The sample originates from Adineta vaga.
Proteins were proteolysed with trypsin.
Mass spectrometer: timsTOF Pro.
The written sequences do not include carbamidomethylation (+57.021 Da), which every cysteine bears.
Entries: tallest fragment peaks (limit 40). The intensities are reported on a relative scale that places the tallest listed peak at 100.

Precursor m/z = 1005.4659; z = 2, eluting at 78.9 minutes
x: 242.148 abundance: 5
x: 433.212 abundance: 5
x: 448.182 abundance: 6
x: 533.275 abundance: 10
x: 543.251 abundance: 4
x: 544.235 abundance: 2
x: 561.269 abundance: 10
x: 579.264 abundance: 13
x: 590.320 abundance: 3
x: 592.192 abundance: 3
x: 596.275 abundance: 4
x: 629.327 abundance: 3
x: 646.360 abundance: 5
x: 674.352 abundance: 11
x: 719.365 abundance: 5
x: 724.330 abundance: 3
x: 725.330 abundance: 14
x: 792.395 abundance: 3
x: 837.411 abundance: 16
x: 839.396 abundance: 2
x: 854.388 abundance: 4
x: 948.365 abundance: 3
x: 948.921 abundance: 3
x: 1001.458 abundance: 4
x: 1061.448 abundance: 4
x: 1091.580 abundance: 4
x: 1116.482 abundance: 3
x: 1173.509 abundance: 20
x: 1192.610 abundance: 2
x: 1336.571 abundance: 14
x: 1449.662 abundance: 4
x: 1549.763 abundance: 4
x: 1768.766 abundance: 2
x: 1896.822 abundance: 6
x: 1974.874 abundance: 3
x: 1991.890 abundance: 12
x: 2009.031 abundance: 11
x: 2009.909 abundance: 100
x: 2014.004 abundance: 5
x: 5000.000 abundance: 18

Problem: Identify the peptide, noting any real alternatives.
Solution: IQDGFIYGDFQFSTDEK (prob. 99%)

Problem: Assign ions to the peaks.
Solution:
y5 579.264
y7 854.388
y8 1001.458
y9 1116.482
y10 1173.509
y11 1336.571
y12 1449.662
y12^2+ 725.330
y15 1768.766
y16 1896.822
y16^2+ 948.921
b2 242.148
b5 561.269
b6 674.352
b7 837.411
b5-H2O 543.251
b5-NH3 544.235
a5 533.275
a6 646.360
prec 2009.909
internal QDGF 448.182